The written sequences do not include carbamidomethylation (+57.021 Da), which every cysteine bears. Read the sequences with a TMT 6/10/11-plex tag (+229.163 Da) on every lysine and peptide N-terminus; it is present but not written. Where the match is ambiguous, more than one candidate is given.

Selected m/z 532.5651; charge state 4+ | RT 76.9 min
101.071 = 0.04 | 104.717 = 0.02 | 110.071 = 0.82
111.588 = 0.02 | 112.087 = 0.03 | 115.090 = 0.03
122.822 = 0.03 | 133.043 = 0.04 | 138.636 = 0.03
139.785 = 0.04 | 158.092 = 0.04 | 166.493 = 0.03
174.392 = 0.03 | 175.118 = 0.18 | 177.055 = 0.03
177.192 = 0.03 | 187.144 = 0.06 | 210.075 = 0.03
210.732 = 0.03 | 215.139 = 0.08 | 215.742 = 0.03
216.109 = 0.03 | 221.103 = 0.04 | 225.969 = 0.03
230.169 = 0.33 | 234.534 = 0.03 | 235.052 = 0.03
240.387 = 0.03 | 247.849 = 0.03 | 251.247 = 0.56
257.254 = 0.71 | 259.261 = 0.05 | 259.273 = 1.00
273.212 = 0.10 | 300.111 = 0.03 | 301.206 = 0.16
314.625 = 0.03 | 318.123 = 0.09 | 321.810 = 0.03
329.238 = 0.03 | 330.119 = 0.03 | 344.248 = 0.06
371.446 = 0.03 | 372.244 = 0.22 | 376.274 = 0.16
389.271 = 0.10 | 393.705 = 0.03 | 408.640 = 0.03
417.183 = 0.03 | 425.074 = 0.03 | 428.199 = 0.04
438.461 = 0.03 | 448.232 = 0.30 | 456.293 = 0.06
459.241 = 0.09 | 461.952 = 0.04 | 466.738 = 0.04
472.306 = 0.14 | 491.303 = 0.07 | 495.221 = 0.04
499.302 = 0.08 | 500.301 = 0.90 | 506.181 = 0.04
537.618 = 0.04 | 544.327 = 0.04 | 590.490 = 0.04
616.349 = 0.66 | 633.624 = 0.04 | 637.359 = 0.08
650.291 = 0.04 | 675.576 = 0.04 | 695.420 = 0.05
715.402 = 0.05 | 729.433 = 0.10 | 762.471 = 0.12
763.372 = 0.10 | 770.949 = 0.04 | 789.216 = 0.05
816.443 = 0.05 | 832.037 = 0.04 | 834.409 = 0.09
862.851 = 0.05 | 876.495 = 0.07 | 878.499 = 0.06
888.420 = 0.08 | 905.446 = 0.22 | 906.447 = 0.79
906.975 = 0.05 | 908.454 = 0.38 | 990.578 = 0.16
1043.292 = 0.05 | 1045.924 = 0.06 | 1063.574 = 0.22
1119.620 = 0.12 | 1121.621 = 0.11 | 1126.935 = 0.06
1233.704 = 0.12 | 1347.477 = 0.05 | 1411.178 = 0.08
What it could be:
1. AAQHTLEIDAKDK (99%)
Elemental formula: C85[13C]12H162N21[15N]3O28 | Theoretical neutral mass: 2126.2304 Da | Precursor error: +0.4 ppm | Explained intensity: 27% | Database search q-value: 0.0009 | Protein: Tektin (MGAL_10B037938, A0A8B6HQ37) | Neutral mass: 2126.231 Da | Stretches of unproven order: L6-K11
Peak assignments: 101.071 (Q immonium); 110.071 (H immonium); 230.169 (tag ion); 273.212 (a1); 301.206 (b1); 344.248 (a2); 372.244 (b2); 376.274 (y1); 472.306 (a3); 491.303 (y2); 500.301 (b3); 544.327 (internal DAK); 637.359 (b4); 695.420 (y8++); 876.495 (b12++); 878.499 (y11++)

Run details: The sample was prepared from Mytilus galloprovincialis. Sample conditions: run type: fraction series; material: gills; mixed conditions: control, solvent control (acetone) and TDCPP 10 µg/L at 7 and 28 days; extract: high pH reversed-phase peptide fraction; fraction: fraction 4. Protein digestion was performed with trypsin. Measured on LTQ Orbitrap Elite.